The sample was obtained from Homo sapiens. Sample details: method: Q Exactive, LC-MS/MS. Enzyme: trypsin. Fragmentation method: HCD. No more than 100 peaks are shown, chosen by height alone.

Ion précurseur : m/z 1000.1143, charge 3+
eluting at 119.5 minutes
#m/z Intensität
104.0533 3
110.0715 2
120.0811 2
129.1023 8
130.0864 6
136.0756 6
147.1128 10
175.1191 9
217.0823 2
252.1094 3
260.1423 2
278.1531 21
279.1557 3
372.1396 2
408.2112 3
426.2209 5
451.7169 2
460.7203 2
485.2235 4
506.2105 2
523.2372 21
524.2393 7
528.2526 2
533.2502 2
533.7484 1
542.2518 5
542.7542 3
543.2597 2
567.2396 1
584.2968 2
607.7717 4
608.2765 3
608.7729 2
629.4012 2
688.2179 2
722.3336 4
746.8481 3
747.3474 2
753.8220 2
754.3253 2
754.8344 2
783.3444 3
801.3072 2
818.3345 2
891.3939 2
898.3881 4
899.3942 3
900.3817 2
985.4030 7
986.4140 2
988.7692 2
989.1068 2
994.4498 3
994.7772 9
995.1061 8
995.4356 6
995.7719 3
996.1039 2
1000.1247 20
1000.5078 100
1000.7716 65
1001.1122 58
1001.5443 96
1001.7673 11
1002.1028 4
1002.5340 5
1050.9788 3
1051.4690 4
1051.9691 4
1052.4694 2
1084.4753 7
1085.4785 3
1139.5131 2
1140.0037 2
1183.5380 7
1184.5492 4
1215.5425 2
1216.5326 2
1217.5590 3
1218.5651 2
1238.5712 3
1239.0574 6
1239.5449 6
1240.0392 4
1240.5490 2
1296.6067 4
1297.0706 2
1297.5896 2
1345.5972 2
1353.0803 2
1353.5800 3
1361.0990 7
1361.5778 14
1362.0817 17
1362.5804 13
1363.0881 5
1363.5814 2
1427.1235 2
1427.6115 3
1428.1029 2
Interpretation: NHRDAGAPTYMYEFQYRPSFSSDMK
Certainty: secure
Also possible: none
Theoretical neutral mass: 2997.3174 Da
Error: +1.2 ppm
Intensity explained: 26%
Bonds covered: 13 of 24
From protein: Liver carboxylesterase 1 (CES1, P23141)
Location: 436-460
Taxon: Homo sapiens
Labelled peaks: [(104.0533, "imm M"), (110.0715, "imm H"), (120.0811, "imm F"), (129.1023, "y1-H2O"), (130.0864, "y1-NH3"), (136.0756, "imm Y"), (147.1128, "y1"), (252.1094, "b2"), (260.1423, "y2-H2O"), (278.1531, "y2"), (279.1557, "y2 13C"), (408.2112, "b3"), (451.7169, "b9-H2O^2"), (460.7203, "b9^2"), (506.2105, "b4-NH3"), (523.2372, "b4"), (524.2393, "b4 13C"), (533.2502, "b10-H2O^2"), (533.7484, "b10-H2O^2 13C"), (542.2518, "b10^2"), (542.7542, "b10^2 13C"), (543.2597, "b10^2 13C2"), (567.2396, "y5"), (607.7717, "b11^2"), (608.2765, "b11^2 13C"), (608.7729, "b11^2 13C2"), (722.3336, "b7"), (746.8481, "y12^2"), (747.3474, "y12^2 13C"), (753.8220, "b13^2"), (754.3253, "b13^2 13C"), (783.3444, "y7-H2O"), (891.3939, "b15^2"), (898.3881, "y8"), (899.3942, "y8 13C"), (994.4498, "parent-NH3^3"), (994.7772, "parent-NH3^3 13C"), (995.1061, "parent-NH3^3 13C2"), (995.4356, "parent-NH3^3 13C3"), (1050.9788, "b17^2"), (1217.5590, "y10"), (1218.5651, "y10 13C"), (1361.0990, "b23^2")]